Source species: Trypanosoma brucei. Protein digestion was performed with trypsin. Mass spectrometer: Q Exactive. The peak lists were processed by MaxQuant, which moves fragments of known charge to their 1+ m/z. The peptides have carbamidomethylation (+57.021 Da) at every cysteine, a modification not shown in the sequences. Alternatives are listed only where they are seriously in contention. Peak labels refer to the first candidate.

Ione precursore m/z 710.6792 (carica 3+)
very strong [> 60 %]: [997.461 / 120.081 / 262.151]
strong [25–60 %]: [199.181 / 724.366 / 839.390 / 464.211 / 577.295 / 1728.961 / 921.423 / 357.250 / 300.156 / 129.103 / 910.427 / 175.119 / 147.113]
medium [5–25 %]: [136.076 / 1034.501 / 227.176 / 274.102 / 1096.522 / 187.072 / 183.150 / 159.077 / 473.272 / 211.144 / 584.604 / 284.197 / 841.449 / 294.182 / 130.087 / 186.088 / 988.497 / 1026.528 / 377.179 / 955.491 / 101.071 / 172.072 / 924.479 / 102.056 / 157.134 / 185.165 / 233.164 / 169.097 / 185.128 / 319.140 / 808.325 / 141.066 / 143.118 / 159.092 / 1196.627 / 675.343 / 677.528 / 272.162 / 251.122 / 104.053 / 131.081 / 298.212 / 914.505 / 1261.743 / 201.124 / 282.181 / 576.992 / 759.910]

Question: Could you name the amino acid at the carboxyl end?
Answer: It is arginine (R).

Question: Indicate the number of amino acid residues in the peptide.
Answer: Residues: 19.

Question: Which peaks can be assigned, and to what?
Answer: 997.461 y9+ | 120.081 imm. F | 262.151 y2+ | 199.181 a2+ | 724.366 y6+ | 839.390 y7+ | 464.211 y4+ | 577.295 y5+ | 921.423 b8+ | 910.427 y8+ | 175.119 y1+ | 136.076 imm. Y | 1034.501 b9+ | 227.176 b2+ | 274.102 int SAD | 1096.522 y10+ | 187.072 int AD | 159.077 int SA | 284.197 b3+ | 377.179 y3+ | 102.056 imm. E | 141.066 int SA-H2O | 131.081 int SA-CO | 201.124 int IS

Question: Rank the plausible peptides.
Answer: ILGYTDEELVSADFISDSR (near certain)

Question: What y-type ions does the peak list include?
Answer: y1, y2, y3, y4, y5, y6, y7, y8, y9 and y10.

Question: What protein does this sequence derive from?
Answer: Glyceraldehyde-3-phosphate dehydrogenase, glycosomal (P22512), residues 288 to 306.